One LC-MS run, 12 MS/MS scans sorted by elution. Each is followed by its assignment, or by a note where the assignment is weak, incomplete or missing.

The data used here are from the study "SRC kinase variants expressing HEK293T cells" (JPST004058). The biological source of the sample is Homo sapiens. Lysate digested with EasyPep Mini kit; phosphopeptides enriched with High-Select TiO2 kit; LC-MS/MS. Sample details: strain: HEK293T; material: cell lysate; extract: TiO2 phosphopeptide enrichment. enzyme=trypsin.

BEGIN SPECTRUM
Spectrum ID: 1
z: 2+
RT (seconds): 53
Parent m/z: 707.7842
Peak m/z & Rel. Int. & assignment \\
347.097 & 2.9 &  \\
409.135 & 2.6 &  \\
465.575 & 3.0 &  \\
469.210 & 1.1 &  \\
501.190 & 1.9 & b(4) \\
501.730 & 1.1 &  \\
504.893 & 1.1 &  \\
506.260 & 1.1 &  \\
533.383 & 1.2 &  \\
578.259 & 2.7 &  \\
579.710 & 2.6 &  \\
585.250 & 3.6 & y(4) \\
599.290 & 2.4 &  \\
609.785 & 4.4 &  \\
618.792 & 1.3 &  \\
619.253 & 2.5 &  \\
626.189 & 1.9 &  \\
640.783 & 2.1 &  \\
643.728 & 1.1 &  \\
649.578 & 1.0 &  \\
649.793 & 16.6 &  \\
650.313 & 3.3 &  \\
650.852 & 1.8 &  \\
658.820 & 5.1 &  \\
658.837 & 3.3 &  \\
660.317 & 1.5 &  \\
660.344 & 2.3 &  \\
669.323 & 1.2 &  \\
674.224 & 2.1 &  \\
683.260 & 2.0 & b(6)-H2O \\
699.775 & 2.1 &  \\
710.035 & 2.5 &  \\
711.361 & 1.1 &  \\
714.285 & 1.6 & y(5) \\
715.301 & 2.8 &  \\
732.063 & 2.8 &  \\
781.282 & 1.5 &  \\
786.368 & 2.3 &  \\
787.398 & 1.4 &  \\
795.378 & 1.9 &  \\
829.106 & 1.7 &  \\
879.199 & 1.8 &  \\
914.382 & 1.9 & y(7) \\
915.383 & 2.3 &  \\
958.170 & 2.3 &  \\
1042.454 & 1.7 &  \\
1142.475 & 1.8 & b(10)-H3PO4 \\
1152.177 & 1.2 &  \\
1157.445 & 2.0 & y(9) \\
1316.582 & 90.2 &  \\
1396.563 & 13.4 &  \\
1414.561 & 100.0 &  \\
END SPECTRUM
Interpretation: EQNEAEERS[Phospho]SR (about even) or EQNEAEERSS[Phospho]R (about even)

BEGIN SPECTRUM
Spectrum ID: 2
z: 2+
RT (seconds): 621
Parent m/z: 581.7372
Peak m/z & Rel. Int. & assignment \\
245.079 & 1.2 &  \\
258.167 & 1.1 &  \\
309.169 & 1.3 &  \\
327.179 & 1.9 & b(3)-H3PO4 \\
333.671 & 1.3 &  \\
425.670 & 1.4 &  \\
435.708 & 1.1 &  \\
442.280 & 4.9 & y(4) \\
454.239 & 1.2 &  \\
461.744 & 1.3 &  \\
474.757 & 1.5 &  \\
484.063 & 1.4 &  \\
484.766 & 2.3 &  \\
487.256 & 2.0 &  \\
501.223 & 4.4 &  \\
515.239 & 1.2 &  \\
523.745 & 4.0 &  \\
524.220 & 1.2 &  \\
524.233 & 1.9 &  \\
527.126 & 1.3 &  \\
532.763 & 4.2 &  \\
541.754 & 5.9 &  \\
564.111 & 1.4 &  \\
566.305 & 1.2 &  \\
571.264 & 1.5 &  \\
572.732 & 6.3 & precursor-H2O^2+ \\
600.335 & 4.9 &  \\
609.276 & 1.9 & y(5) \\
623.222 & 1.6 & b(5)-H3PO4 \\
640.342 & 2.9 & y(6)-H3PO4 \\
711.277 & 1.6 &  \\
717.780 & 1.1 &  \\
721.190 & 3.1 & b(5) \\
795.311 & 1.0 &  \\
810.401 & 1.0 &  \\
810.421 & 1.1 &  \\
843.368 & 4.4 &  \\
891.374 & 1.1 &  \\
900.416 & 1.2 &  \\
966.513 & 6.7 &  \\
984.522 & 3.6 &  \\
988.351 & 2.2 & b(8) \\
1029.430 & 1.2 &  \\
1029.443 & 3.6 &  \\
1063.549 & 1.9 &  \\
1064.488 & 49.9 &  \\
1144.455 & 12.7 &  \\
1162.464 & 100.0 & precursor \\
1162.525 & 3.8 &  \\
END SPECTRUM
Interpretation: T[Phospho]RSES[Phospho]PAVR (about even) or TRS[Phospho]ES[Phospho]PAVR (about even)

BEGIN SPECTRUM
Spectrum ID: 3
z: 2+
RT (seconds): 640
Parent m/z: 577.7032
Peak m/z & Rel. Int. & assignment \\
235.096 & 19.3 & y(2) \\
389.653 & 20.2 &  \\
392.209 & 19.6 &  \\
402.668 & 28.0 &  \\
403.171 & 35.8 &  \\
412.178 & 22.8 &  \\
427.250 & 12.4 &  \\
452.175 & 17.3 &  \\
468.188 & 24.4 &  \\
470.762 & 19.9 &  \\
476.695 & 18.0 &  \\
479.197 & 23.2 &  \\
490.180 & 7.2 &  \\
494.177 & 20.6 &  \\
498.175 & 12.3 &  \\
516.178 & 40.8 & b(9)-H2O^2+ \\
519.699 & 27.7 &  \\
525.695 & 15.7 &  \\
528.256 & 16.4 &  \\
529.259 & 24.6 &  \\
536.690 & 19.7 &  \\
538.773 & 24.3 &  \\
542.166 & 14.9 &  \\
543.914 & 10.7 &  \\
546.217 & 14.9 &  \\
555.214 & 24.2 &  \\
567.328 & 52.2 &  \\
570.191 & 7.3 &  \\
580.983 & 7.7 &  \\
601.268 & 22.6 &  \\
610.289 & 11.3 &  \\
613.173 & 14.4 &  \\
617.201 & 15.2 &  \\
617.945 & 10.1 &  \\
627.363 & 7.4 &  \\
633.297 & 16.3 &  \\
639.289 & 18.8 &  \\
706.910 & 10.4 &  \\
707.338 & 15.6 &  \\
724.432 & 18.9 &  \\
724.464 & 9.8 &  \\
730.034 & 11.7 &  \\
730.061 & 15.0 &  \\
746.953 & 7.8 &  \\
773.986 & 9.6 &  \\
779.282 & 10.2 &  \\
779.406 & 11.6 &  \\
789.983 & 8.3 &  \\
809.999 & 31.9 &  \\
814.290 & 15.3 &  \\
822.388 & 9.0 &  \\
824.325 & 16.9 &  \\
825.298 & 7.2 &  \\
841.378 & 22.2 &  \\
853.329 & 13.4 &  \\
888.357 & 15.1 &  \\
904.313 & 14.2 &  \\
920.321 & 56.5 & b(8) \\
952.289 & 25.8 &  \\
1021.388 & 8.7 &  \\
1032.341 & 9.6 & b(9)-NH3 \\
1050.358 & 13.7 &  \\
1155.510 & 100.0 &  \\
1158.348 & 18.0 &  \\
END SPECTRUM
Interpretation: HTLGDS[Phospho]DNES (about even) or HT[Phospho]LGDSDNES (less likely)

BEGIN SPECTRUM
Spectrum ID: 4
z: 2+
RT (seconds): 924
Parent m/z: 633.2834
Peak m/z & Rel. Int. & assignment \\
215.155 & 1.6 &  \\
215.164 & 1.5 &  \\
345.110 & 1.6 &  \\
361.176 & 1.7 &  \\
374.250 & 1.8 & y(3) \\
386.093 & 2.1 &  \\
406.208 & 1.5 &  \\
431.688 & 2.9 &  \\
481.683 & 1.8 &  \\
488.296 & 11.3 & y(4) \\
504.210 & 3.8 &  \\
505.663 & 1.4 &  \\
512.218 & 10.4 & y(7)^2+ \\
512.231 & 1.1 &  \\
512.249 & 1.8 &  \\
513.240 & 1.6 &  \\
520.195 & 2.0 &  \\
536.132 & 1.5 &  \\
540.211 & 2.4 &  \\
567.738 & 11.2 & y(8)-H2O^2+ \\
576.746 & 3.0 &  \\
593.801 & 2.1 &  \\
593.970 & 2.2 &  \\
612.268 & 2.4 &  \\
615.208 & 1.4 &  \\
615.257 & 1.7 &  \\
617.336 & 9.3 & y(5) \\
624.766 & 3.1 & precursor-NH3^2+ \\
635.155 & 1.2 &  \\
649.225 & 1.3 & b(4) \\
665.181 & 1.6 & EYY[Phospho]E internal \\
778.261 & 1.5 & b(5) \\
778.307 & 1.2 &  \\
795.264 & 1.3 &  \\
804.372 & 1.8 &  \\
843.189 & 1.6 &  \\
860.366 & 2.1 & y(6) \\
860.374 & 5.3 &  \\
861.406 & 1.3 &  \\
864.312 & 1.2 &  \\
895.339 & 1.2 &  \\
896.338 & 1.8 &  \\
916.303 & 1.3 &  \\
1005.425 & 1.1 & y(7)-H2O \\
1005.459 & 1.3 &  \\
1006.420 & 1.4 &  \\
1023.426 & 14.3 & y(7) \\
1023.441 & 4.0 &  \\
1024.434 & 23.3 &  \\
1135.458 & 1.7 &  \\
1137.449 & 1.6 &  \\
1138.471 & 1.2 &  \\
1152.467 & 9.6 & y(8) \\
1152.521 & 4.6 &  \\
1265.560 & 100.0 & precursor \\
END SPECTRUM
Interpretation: LEYY[Phospho]ENARK (highly likely)
PTMs: phosphorylation on Y4
Chemical formula: C53H81N14O20P
Order not shown by the fragments: A7-K9

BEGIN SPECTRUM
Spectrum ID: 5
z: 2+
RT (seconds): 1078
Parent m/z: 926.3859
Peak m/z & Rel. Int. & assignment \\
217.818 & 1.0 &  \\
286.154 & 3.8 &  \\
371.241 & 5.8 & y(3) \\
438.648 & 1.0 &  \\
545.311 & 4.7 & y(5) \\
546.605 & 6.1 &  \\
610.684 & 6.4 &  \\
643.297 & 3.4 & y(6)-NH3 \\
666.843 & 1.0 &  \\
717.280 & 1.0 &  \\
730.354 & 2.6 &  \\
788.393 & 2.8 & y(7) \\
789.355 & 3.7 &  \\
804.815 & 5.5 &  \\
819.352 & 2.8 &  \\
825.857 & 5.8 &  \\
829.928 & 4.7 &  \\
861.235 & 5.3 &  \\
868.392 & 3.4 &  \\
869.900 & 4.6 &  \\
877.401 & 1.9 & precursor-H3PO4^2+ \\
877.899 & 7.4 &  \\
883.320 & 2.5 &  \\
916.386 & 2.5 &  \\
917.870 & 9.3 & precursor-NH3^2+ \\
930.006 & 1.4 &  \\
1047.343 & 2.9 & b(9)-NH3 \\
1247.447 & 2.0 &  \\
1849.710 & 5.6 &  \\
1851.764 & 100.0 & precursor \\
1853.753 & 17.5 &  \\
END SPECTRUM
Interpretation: S[Phospho]SARLSQSS[Phospho]QDSSPVR (less likely) or S[Phospho]SARLSQS[Phospho]SQDSSPVR (less likely) or S[Phospho]SARLS[Phospho]QSSQDSSPVR (less likely) or SS[Phospho]ARLSQSS[Phospho]QDSSPVR (less likely)

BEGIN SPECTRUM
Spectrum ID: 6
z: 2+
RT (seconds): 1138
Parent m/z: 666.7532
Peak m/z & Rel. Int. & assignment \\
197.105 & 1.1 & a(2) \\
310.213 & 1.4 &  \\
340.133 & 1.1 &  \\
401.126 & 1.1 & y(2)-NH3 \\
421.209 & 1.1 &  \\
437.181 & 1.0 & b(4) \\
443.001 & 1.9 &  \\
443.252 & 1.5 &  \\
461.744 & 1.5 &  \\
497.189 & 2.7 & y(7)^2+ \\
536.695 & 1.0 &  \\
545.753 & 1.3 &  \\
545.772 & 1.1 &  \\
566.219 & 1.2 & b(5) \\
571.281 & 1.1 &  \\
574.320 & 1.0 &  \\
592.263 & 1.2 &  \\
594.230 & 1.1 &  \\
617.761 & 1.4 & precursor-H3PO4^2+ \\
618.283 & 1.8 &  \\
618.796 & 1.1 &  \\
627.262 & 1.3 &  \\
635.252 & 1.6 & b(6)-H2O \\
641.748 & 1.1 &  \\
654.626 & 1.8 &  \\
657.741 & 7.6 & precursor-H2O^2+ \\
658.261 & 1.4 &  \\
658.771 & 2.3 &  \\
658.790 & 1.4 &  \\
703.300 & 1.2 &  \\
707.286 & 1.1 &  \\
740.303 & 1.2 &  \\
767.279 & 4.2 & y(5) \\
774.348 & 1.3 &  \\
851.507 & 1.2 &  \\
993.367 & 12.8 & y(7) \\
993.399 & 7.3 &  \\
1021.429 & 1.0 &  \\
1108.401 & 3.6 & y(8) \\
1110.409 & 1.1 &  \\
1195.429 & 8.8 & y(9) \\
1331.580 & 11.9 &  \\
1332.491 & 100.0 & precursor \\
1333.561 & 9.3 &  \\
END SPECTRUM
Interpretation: HSDPESDFY[Phospho]R (almost certain)
PTMs: phosphorylation on Y9
Chemical formula: C54H74N15O23P
Order not shown by the fragments: S6-R10

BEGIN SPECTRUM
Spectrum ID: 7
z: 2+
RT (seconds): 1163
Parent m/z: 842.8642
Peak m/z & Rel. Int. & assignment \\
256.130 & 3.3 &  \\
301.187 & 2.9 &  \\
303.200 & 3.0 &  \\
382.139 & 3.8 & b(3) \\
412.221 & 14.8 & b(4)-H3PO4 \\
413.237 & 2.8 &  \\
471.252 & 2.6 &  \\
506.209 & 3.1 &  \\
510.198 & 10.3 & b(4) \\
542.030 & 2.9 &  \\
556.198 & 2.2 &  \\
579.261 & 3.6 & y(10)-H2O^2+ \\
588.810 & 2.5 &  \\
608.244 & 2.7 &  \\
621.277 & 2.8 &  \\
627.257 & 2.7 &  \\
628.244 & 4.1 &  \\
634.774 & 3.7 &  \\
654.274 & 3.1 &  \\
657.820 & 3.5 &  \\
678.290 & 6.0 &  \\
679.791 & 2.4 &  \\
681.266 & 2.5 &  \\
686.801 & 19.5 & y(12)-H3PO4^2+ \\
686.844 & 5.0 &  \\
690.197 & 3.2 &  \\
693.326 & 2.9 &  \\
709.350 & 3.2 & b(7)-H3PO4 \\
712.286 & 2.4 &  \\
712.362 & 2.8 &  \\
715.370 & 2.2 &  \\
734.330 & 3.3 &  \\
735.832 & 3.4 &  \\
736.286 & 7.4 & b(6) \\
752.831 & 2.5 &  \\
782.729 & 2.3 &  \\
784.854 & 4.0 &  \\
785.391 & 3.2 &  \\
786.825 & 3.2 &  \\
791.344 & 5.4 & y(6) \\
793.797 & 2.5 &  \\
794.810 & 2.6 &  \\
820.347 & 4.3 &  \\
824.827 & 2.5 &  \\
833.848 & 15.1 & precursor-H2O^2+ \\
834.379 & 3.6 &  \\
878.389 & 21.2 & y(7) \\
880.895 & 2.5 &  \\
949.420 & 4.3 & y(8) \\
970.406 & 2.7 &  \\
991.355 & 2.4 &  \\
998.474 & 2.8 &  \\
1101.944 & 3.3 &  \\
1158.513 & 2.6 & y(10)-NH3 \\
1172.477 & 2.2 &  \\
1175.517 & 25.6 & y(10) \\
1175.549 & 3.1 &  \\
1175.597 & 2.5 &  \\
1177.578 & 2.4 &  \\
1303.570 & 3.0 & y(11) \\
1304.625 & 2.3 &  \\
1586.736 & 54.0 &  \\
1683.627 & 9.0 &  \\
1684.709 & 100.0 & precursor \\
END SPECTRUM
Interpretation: TLS[Phospho]QPEASETEEQR (highly likely) or T[Phospho]LSQPEASETEEQR (less likely)
PTMs: phosphorylation on S3
Chemical formula: C64H106N19O32P
Order not shown by the fragments: T1-S3, P5-E6, E9-R14

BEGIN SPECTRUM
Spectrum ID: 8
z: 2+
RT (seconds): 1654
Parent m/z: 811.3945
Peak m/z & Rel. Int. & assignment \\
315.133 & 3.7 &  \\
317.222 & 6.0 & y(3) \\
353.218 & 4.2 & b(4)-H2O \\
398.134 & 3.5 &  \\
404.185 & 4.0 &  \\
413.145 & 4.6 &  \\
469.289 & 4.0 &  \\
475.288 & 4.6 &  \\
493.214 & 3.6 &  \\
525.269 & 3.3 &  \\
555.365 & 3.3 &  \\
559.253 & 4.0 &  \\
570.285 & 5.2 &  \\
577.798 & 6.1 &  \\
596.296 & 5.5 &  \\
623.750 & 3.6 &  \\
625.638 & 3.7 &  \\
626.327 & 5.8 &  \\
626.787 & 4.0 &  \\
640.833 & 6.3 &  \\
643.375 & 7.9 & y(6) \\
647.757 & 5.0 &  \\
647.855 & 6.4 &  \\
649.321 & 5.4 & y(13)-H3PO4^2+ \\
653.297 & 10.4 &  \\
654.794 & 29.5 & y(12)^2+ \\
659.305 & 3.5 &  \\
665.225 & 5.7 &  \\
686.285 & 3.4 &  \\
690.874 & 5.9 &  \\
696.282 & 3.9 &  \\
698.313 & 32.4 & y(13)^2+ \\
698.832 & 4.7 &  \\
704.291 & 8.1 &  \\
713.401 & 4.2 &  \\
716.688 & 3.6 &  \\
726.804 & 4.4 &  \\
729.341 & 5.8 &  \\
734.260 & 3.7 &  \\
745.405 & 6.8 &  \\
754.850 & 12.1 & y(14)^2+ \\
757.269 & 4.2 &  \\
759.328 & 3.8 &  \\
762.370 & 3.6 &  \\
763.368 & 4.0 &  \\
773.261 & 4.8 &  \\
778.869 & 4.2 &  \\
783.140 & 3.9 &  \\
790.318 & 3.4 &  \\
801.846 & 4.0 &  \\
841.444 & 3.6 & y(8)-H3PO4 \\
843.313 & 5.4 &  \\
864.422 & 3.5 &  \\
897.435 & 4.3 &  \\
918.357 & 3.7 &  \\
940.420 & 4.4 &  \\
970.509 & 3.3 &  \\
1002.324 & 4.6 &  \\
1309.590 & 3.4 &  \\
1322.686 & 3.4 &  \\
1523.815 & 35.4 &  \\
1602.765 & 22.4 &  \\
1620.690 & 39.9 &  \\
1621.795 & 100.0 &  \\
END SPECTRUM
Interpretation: LLSGPSQES[Phospho]PQTLGK (highly likely)
PTMs: phosphorylation on S9
Chemical formula: C66H113N18O27P
Order not shown by the fragments: G4-S9, P10-T12, L13-K15

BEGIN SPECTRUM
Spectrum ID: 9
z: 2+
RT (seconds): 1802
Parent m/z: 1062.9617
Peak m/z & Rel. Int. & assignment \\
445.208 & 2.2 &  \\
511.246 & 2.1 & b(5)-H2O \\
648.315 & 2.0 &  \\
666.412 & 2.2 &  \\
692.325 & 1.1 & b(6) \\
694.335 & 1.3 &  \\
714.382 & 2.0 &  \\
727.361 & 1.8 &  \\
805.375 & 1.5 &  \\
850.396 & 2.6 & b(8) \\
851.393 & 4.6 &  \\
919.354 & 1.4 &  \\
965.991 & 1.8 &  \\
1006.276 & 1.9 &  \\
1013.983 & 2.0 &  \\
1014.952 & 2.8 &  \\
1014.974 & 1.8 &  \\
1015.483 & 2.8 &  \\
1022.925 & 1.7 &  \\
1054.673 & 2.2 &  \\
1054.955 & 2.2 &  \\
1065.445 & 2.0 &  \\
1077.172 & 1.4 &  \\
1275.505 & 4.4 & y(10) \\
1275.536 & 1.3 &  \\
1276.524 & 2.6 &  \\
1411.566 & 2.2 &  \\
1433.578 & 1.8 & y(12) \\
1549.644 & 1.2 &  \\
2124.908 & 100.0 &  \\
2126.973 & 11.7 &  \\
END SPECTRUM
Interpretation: ASEQIYGTPSSS[Phospho]PYEC[Carbamidomethyl]LR (less likely) or ASEQIYGTPSSSPY[Phospho]EC[Carbamidomethyl]LR (less likely) or ASEQIYGTPSS[Phospho]SPYEC[Carbamidomethyl]LR (less likely) or ASEQIYGTPS[Phospho]SSPYEC[Carbamidomethyl]LR (less likely)

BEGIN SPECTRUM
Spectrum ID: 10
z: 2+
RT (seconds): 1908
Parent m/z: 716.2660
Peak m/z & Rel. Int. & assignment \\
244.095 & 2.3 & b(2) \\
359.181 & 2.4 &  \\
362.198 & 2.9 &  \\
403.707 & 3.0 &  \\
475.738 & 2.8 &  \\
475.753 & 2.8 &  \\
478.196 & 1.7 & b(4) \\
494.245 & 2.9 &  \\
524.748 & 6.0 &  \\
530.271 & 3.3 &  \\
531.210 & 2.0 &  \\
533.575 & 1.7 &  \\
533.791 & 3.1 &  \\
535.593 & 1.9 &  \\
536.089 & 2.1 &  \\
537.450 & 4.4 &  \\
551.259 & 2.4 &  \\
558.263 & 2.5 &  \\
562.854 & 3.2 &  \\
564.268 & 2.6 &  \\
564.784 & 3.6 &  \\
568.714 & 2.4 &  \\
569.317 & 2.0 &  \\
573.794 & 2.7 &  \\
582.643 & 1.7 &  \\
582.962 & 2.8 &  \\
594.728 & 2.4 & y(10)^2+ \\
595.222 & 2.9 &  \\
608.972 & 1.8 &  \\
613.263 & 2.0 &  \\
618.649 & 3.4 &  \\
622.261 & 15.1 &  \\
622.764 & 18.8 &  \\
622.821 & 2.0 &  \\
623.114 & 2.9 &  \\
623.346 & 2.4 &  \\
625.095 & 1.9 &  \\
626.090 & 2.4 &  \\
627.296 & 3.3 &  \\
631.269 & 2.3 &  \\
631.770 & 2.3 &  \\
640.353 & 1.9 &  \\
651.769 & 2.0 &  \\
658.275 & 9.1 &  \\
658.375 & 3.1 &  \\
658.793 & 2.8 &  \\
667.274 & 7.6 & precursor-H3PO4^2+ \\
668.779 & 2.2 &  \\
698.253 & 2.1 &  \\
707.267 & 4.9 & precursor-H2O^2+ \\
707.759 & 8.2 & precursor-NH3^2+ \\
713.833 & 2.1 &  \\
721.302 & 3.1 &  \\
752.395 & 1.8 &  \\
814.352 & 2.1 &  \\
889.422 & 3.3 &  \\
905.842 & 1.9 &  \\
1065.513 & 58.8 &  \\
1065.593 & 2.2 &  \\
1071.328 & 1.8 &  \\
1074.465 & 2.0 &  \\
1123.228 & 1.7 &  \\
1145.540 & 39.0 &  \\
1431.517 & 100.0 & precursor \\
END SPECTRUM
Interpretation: QDYAS[Phospho]TSASVS[Phospho]R (less likely) or QDYAS[Phospho]TSAS[Phospho]VSR (less likely) or QDYAS[Phospho]TS[Phospho]ASVSR (less likely)

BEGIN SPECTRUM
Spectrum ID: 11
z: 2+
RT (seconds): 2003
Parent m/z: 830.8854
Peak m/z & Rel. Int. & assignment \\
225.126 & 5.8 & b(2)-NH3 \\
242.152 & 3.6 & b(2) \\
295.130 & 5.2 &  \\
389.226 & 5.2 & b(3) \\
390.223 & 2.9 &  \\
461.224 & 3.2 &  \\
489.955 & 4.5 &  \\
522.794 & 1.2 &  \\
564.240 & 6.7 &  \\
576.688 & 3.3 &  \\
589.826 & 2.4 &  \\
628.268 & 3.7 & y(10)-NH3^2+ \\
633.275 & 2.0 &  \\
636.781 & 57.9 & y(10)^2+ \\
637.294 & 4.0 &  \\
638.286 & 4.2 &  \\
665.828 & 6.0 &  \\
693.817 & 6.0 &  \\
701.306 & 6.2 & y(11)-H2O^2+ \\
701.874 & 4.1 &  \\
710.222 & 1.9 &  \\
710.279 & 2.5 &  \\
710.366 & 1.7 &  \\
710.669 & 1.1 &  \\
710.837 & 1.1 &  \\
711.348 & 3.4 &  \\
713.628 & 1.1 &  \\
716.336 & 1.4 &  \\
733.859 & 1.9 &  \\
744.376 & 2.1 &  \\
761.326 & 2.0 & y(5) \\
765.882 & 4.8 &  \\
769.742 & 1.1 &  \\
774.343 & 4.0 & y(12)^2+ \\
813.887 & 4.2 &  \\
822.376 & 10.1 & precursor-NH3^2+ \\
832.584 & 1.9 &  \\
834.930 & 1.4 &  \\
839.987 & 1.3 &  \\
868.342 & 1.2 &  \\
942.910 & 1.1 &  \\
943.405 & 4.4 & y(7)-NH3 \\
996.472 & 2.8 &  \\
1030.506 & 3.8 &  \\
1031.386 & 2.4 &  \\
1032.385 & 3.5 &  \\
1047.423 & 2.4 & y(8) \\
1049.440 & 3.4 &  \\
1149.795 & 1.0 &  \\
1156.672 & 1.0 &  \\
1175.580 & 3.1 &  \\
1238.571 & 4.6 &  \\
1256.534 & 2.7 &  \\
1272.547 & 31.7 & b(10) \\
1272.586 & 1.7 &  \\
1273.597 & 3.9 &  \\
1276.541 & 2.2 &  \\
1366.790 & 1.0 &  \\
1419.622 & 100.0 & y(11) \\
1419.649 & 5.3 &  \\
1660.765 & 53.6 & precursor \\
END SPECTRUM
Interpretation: LQFPQSQAEY[Phospho]IEK (highly likely)
PTMs: phosphorylation on Y10
Chemical formula: C72H110N17O26P
Order not shown by the fragments: P4-Q5, S6-A8, E9-Y10, I11-K13

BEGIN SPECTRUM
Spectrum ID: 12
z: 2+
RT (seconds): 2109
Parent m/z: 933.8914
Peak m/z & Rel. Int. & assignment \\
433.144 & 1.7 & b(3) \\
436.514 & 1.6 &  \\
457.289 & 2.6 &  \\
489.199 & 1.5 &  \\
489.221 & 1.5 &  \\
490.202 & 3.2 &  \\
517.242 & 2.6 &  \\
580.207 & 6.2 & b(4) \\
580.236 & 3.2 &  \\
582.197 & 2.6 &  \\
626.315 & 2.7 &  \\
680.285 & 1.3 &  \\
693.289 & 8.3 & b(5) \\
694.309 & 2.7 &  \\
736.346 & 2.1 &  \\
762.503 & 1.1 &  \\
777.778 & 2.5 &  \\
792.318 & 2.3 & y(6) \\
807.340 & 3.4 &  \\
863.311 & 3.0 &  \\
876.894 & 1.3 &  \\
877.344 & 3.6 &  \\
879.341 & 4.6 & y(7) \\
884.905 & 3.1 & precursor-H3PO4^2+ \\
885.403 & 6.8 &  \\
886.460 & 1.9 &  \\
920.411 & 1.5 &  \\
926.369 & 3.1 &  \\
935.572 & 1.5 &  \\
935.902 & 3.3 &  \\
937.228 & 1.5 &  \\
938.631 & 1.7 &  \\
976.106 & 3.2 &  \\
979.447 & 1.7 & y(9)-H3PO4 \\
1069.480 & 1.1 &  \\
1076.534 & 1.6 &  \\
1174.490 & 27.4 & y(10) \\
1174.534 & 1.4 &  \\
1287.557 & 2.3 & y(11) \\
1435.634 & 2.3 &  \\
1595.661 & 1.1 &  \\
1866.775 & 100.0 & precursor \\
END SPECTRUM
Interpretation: [Acetyl]-TEC[Carbamidomethyl]FLPPTSS[Phospho]PSEHR (about even) or [Acetyl]-TEC[Carbamidomethyl]FLPPTSSPS[Phospho]EHR (less likely)